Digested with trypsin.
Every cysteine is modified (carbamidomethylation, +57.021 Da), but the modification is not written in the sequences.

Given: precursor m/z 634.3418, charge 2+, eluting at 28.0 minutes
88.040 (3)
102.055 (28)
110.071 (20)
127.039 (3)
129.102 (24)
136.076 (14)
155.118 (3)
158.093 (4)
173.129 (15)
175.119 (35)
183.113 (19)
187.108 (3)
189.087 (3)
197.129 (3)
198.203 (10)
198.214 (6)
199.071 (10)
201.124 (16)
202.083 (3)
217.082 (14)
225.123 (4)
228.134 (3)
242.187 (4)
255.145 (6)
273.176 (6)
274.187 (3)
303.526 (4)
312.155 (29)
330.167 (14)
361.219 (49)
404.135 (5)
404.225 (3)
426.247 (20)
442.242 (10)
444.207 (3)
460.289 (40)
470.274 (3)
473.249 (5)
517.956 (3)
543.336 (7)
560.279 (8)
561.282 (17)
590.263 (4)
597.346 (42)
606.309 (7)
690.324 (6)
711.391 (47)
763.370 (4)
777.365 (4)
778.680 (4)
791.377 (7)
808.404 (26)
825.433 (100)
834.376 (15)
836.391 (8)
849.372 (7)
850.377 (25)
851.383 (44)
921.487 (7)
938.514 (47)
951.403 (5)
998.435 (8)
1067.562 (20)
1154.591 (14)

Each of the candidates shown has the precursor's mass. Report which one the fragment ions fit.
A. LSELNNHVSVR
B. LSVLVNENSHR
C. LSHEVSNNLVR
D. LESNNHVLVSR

Chosen: A (LSELNNHVSVR). Compare the matched b and y ions: 13 for A, 4 for B, 5 for C and 6 for D.

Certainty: 0.99
Fragment assignments: y1 (175.119), y2 (274.187), y3 (361.219), y4 (460.289), y5 (597.346), y6 (711.391), y7 (825.433), y8 (938.514), y9 (1067.562), y10 (1154.591), b2 (201.124), b3 (330.167), b7 (808.404), y1-NH3 (158.093), y8-NH3 (921.487), b2-H2O (183.113), b3-H2O (312.155), b7-NH3 (791.377), a2 (173.129), internal VS (187.108), internal SE-CO (189.087), internal SE-H2O (199.071), internal SE (217.082), internal LN (228.134), internal SELN (444.207), E immonium (102.055), H immonium (110.071)